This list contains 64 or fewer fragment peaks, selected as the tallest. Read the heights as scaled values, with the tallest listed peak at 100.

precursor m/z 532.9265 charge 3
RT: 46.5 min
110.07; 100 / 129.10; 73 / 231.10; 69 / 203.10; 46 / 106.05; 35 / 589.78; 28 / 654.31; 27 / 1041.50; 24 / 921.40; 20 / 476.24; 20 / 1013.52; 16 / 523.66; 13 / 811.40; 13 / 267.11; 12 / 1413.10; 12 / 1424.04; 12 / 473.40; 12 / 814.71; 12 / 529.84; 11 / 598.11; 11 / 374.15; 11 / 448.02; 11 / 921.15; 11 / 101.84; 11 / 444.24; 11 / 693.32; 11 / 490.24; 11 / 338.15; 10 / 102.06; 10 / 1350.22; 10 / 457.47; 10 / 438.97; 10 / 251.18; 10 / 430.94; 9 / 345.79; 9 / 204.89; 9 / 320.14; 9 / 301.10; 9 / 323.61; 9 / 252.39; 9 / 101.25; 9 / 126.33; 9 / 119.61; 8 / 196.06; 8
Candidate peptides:
1) TEVKSVEMHHEALS	probable
Mods: none; Chemical formula: C67H109N19O24S; Theoretical neutral mass: 1595.7614 Da; Intensity explained: 45%; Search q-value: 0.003
Peak identities:
110.07; 100 (immonium H) / 129.10; 73 (none) / 231.10; 69 (b(2)) / 203.10; 46 (a(2)) / 106.05; 35 (y(1)) / 589.78; 28 (b(10)^2) / 654.31; 27 (b(11)^2) / 1041.50; 24 (b(9)) / 921.40; 20 (none) / 476.24; 20 (none) / 1013.52; 16 (none) / 523.66; 13 (none) / 811.40; 13 (none) / 267.11; 12 (internal HE) / 1413.10; 12 (none) / 1424.04; 12 (none) / 473.40; 12 (none) / 814.71; 12 (none) / 529.84; 11 (none) / 598.11; 11 (none) / 374.15; 11 (none) / 448.02; 11 (none) / 921.15; 11 (none) / 101.84; 11 (none) / 444.24; 11 (none) / 693.32; 11 (none) / 490.24; 11 (none) / 338.15; 10 (internal HEA) / 102.06; 10 (immonium E) / 1350.22; 10 (none) / 457.47; 10 (none) / 438.97; 10 (none) / 251.18; 10 (none) / 430.94; 9 (none) / 345.79; 9 (none) / 204.89; 9 (none) / 320.14; 9 (none) / 301.10; 9 (none) / 323.61; 9 (none) / 252.39; 9 (none) / 101.25; 9 (none) / 126.33; 9 (none) / 119.61; 8 (none) / 196.06; 8 (none)

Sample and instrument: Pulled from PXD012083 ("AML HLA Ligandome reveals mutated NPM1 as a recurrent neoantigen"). The analysed material came from Homo sapiens. Cell lysis, HLA class I capture with W6/32 or HLA-DR capture with L243 on Protein A Sepharose, acetic acid elution, MWCO filtration, C18 StageTip desalting; nanoLC-MS/MS on in-house C18 columns, Orbitrap Elite (patients) or Fusion Lumos (cell lines). Experimental condition: material: peripheral blood mononuclear cells; clinical group: acute myeloid leukemia; extract: HLA-bound peptides (immunoprecipitation). Prep note: protease digestion skipped. The fragments were produced by HCD.